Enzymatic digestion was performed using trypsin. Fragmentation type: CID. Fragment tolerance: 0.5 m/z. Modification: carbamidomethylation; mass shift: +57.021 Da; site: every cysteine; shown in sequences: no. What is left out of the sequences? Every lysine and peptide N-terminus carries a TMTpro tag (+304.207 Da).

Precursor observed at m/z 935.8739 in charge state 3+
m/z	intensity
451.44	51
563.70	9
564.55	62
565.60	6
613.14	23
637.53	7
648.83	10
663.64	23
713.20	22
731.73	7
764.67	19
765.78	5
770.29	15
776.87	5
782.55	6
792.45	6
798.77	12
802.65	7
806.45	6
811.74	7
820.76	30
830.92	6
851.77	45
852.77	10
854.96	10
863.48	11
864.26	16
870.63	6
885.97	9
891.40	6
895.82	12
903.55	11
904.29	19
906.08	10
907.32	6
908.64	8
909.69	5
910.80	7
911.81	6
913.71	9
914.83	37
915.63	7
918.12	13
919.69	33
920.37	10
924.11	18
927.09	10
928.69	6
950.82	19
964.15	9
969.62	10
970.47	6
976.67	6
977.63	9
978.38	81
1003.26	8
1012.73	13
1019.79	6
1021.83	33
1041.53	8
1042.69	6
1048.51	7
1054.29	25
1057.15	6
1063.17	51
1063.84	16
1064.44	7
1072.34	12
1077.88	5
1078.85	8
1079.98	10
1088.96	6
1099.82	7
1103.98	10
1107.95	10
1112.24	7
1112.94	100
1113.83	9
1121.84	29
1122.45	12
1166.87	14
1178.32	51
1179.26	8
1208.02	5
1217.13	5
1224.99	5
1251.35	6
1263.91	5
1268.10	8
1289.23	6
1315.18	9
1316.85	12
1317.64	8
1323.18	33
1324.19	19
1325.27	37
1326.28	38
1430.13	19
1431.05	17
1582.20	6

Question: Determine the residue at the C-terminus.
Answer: That is lysine (K).

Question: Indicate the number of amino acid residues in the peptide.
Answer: Residue count: 18.

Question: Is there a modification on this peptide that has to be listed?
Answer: No modification to report.

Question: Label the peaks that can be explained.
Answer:
- y1, 451.44
- y2, 564.55
- y2 isotope, 565.60
- b6++, 613.14
- b7++, 648.83
- y3, 663.64
- b8++, 713.20
- y4, 764.67
- y4 isotope, 765.78
- b9++, 770.29
- y12-H2O++, 782.55
- b10++, 820.76
- y5, 851.77
- y5 isotope, 852.77
- b11++, 864.26
- b12-H2O++, 919.69
- b12++, 928.69
- y6, 950.82
- b13++, 978.38
- b14-H2O++, 1012.73
- b14++, 1021.83
- b15-H2O++, 1063.17
- b15++, 1072.34
- b5-H2O, 1077.88
- b5-NH3, 1078.85
- y15++, 1107.95
- b16-H2O++, 1112.94
- b16++, 1121.84
- y8, 1166.87
- b17++, 1178.32
- y17++, 1208.02
- b6, 1224.99

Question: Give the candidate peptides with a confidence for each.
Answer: SSLKAEAENTSEVSTVLK
Certainty: high, 99%